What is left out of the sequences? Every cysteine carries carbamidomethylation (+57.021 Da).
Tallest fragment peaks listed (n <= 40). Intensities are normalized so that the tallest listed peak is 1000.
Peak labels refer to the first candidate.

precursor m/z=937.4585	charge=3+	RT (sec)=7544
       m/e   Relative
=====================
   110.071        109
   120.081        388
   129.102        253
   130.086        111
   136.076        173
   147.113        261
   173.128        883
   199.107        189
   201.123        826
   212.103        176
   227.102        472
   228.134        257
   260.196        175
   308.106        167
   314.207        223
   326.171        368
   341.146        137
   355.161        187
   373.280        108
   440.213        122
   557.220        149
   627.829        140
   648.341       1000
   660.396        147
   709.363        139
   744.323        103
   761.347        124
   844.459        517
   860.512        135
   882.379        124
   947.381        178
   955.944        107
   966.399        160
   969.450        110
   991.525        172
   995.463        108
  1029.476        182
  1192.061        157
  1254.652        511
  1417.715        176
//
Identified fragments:
y1: 147.113
y2: 260.196
y3: 373.280
y6: 660.396
y8: 860.512
y11: 1254.652
y11++: 627.829
y12: 1417.715
y12++: 709.363
y16++: 955.944
y17++: 1029.476
y20++: 1192.061
b2: 201.123
b3: 314.207
y1-H2O: 129.102
y1-NH3: 130.086
a2: 173.128
PE-CO internal: 199.107
NP internal: 212.103
PE internal: 227.102
IN internal: 228.134
FC internal: 308.106
PEV internal: 326.171
NPE internal: 341.146
NPEV internal: 440.213
H immonium: 110.071
F immonium: 120.081
Y immonium: 136.076
Likeliest peptide: SLINPEVFCFADYPCHTVATDILK 99%
Mods: only the fixed ones
Mass error: +2.9 ppm
Bonds covered: 12 of 23
Protein: CCR4-NOT transcription complex subunit 1 (Cnot1, Q6ZQ08)
Location: 412-435
Protein's organism: Mus musculus
Neutral mass: 2809.354 Da

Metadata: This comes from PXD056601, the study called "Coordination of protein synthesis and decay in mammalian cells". Taxon: Mus musculus. Enzyme used for proteolysis: trypsin. Instrument used: Orbitrap Exploris 480. Fragmentation used: HCD.